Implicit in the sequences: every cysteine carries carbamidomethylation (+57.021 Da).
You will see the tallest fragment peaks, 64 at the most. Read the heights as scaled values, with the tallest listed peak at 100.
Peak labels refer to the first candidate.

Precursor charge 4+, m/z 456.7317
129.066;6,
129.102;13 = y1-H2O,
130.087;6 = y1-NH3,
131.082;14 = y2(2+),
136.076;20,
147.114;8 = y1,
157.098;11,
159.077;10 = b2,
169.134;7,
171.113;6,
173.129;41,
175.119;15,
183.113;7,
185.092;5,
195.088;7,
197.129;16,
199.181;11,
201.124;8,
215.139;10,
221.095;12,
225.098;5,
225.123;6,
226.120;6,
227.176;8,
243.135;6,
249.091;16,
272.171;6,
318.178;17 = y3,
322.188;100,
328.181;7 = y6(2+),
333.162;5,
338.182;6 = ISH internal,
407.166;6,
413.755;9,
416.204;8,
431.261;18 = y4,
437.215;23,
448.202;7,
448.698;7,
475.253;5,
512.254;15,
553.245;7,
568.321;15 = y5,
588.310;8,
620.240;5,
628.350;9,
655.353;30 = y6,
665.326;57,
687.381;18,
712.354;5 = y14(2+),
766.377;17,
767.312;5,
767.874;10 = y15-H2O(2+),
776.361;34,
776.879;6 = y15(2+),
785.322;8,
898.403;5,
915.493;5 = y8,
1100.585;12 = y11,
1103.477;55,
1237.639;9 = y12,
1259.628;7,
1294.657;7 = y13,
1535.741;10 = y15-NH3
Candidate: ASIEEGHGGAFISHLGNK (0.99)
Modifications: none | Chemical formula: C79H122N24O26 | Precursor mass error: +0.8 ppm | Source protein: Short chain dehydrogenase (SMACR_01191, A0A8S8ZXZ9) | Position in protein: 252-269 | Organism: Sordaria macrospora | Stretches of unproven order: A1-S2, G8-A10, F11-I12

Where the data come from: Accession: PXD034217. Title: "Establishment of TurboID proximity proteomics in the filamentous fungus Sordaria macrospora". Species sampled: Sordaria macrospora. Experimental condition: material: mycelium; medium: Sordaria Westergaard's medium with 50 nM biotin and 40 mg/L arginine; time: 4 days growth; treatment: biotin boost 10 µM, 30 min; extract: biotin affinity purification (Strep-Tactin). The sample was digested using trypsin. Spectrometer: Q Exactive HF. Where isotope peaks gave a fragment's charge, it was converted to its singly charged m/z.